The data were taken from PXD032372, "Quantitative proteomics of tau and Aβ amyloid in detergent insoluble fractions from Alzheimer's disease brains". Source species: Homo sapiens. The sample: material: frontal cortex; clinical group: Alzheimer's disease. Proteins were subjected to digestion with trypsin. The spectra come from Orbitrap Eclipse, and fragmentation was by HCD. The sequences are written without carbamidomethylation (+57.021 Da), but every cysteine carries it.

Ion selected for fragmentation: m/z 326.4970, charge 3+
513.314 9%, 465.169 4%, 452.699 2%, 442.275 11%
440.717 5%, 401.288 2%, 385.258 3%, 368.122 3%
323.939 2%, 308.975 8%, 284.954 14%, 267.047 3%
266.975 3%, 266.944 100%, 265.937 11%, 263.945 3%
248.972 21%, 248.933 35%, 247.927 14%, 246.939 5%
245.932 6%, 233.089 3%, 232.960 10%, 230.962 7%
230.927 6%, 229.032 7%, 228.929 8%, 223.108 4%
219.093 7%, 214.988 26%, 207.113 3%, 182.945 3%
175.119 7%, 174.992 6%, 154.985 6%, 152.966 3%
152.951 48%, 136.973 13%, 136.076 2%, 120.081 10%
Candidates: {"PDDHAGPIR": "likely"}
Neutral mass: 976.469 Da
Fragment matches:
175.119  y1
233.089  b4^2
385.258  y3
440.717  y8^2
442.275  y4
465.169  b4
513.314  y5